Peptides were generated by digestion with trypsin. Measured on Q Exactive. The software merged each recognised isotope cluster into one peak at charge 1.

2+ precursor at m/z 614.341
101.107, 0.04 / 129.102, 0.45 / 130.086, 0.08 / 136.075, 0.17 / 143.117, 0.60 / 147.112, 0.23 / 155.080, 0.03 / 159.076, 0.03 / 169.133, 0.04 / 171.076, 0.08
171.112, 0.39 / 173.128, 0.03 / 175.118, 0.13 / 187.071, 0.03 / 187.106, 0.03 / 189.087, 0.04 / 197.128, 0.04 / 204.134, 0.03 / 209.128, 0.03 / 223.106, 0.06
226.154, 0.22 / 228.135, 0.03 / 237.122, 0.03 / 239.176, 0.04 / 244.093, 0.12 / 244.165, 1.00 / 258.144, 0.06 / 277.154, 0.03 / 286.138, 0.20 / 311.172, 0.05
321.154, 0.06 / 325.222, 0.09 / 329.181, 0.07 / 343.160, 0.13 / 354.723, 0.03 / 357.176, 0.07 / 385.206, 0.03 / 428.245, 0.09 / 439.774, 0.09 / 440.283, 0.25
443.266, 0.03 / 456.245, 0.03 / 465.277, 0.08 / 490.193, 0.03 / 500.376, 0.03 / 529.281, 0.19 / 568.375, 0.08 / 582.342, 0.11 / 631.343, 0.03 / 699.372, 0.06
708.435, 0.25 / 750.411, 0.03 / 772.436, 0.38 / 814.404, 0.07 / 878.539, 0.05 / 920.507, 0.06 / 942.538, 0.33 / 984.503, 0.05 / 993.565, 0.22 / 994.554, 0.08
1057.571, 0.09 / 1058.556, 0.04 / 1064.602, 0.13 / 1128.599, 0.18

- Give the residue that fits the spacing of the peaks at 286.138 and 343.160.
  Observed difference: 57.022. Matching residue: glycine (G). Residue mass: 57.021.

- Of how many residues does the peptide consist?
  12 residues.

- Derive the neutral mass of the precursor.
  By the relation M = (m/z − 1.00728) × 2, M is 1226.667 Da.

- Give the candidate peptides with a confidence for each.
  VADGLGM[Oxidation]KPVPK [99%]

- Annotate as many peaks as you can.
  101.11 → K immonium
129.10 → y1-H2O
130.09 → y1-NH3
143.12 → a2
147.11 → y1
159.08 → int(AD-CO)
169.13 → int(PV-CO)
171.11 → b2
187.07 → int(AD)
197.13 → int(PV)
226.15 → y2-H2O
228.14 → int(GLG)
244.09 → int(ADG)
244.17 → y2
258.14 → a3
286.14 → b3
325.22 → y3-H2O
343.16 → b4
357.18 → int(ADGL)
440.28 → y4
443.27 → y8++
456.25 → b5
529.28 → y10++
568.38 → y5
582.34 → precursor-CH4SO++
708.44 → y7-CH4SO
772.44 → y7
878.54 → y9-CH4SO
942.54 → y9
984.50 → b10
993.57 → y10-CH4SO
1057.57 → y10
1064.60 → y11-CH4SO
1128.60 → y11

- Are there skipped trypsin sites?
  None were missed.

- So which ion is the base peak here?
  Ion y2 is the peak at m/z 244.165: the last 2 residues (PK), charge 1+.

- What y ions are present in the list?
  y1, y2, y4, y5, y7, y8, y9, y10 and y11.